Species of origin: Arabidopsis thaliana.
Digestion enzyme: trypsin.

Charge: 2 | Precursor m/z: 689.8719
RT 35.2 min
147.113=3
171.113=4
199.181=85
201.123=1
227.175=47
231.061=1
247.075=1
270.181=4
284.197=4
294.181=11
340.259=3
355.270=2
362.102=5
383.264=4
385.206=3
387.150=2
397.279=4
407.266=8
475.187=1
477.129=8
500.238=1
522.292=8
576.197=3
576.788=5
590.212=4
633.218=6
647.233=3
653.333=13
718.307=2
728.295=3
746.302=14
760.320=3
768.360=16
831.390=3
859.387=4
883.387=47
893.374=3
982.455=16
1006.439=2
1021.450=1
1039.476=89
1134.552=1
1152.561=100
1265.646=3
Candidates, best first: {"IILGVDDMDIFK": "50%", "LILGVDDMDIFK": "50%"}
Observed mass: 1377.729 Da
Assignments (first sequence): [(147.113, "y1"), (171.113, "internal LG"), (199.181, "a2"), (227.175, "b2"), (231.061, "internal DD"), (247.075, "internal DM"), (270.181, "internal LGV"), (284.197, "internal ILG"), (294.181, "y2"), (340.259, "b3"), (362.102, "internal DDM"), (383.264, "internal ILGV"), (385.206, "internal LGVD"), (387.150, "internal GVDD"), (397.279, "b4"), (407.266, "y3"), (475.187, "internal DMDI"), (477.129, "internal DDMD"), (522.292, "y4"), (576.788, "y10²⁺"), (653.333, "y5"), (768.360, "y6"), (883.387, "y7"), (982.455, "y8"), (1039.476, "y9"), (1134.552, "y10-H2O"), (1152.561, "y10"), (1265.646, "y11")]